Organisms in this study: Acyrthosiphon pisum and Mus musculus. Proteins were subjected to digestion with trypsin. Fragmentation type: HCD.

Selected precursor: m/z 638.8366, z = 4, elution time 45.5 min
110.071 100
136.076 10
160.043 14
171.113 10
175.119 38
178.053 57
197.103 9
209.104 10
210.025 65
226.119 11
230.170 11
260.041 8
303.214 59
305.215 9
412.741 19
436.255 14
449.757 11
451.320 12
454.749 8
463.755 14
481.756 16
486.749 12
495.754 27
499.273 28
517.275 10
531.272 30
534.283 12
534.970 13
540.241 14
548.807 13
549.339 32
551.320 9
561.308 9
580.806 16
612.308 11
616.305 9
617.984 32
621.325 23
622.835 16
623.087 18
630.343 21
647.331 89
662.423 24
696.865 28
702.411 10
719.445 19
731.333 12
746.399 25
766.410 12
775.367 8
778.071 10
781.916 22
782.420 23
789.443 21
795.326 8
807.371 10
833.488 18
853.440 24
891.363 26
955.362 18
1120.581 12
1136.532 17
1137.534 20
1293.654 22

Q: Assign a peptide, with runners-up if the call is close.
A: [TMTpro]-M[Oxidation]VSQSHAVVPEGADK[TMTpro]GC[Carbamidomethyl]R (0.99)

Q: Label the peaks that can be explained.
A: 110.07 -> immonium H; 175.12 -> y1+; 305.22 -> intact tag; 412.74 -> y4++; 486.75 -> b6-H2O++; 495.75 -> b6++; 531.27 -> b7++; 534.28 -> y7++; 551.32 -> b2+; 580.81 -> b8++; 622.84 -> p-CH4SO++++; 623.09 -> p-CH4SO++++ M+1; 630.34 -> b9++; 647.33 -> y9++; 696.87 -> y10++; 702.41 -> b4-CH4SO+; 746.40 -> y11++; 766.41 -> b4+; 781.92 -> y12++; 782.42 -> y12++ M+1; 789.44 -> b5-CH4SO+; 853.44 -> b5+; 1293.65 -> y9+

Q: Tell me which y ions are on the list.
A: y1, y4, y7, y9, y10, y11 and y12.

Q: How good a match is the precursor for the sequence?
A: Since the calculated m/z is 638.8356, the error works out to +1.6 ppm.